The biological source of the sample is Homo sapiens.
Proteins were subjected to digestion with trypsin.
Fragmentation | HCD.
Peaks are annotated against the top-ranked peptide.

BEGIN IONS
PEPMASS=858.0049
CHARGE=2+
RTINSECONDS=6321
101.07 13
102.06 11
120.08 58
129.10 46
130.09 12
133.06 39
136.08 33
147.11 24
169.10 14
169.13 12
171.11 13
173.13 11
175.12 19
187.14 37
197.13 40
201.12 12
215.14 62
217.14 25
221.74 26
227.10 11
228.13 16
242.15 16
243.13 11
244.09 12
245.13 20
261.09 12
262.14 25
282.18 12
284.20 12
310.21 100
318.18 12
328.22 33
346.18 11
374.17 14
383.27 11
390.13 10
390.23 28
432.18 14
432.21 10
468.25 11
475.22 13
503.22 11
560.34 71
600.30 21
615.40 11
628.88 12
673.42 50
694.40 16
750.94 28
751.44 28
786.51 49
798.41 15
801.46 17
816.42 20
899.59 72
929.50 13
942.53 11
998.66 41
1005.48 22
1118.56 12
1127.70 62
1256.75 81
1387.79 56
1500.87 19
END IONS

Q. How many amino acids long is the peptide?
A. Peptide length = 15 residues.

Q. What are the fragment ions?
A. 147.11: y1 | 262.14: y2 | 390.23: y3 | 560.34: y5 | 673.42: y6 | 786.51: y7 | 899.59: y8 | 998.66: y9 | 1127.70: y10 | 1256.75: y11 | 628.88: y11^2 | 1387.79: y12 | 694.40: y12^2 | 1500.87: y13 | 750.94: y13^2 | 801.46: y14^2 | 215.14: b2 | 328.22: b3 | 816.42: b7 | 929.50: b8 | 129.10: y1-18 | 130.09: y1-17 | 197.13: b2-18 | 310.21: b3-18 | 798.41: b7-18 | 187.14: a2 | 171.11: int(LG) | 217.14: int(LM-28) | 245.13: int(LM) | 261.09: int(ME) | 284.20: int(LLG) | 346.18: int(TLM) | 374.17: int(LME) | 390.13: int(MEE) | 475.22: int(TLME) | 503.22: int(LMEE) | 102.06: Imm-E | 751.44: y13^2+i

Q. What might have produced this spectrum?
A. LTLMEEVLLLGLKDK - 99%